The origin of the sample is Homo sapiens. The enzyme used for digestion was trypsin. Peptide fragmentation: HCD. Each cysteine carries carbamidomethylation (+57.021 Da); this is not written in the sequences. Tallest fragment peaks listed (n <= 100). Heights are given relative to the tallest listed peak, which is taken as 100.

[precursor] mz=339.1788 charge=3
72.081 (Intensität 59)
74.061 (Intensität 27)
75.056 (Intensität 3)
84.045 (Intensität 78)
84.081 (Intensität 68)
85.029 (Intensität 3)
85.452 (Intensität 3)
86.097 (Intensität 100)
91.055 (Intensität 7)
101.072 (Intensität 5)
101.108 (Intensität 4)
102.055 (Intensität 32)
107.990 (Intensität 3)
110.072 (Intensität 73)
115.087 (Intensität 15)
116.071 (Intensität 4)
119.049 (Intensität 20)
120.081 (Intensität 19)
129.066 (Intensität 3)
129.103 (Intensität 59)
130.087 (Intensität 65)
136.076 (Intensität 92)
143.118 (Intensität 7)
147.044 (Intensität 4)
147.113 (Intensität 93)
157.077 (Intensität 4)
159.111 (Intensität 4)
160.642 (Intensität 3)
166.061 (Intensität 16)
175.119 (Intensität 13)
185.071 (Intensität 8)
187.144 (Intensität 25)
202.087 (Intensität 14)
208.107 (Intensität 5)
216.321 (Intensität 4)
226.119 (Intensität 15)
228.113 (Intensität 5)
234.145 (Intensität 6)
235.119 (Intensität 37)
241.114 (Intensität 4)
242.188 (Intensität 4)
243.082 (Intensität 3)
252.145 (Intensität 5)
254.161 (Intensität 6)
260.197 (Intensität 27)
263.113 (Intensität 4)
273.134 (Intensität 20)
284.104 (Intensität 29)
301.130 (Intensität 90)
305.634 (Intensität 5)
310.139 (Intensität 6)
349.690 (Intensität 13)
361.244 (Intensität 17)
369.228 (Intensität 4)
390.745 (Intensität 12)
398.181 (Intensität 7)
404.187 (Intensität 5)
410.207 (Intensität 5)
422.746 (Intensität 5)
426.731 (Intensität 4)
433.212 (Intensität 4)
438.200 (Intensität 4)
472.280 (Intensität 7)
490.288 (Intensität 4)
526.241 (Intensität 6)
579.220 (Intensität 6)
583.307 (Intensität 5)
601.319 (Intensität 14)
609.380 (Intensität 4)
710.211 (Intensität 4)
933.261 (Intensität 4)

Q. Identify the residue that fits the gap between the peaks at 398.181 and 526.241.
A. The spacing comes out at 128.060. That corresponds to glutamine (Q), residue mass 128.059.

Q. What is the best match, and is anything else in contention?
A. YHPQETLK
Estimated confidence: 99%

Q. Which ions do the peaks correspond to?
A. [(147.113, "y1"), (74.061, "y1++"), (260.197, "y2"), (361.244, "y3"), (490.288, "y4"), (426.731, "y7++"), (301.130, "b2"), (398.181, "b3"), (526.241, "b4"), (129.103, "y1-H2O"), (130.087, "y1-NH3"), (242.188, "y2-H2O"), (472.280, "y4-H2O"), (601.319, "y5-NH3"), (349.690, "y6-NH3++"), (273.134, "a2"), (226.119, "int PQ"), (235.119, "int HP"), (84.045, "imm E-H2O"), (84.081, "imm K-NH3"), (86.097, "imm L/I"), (101.072, "imm Q"), (101.108, "imm K"), (102.055, "imm E"), (110.072, "imm H"), (136.076, "imm Y")]

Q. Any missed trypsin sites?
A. No site was missed.

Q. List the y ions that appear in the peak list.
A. y1, y2, y3, y4 and y7.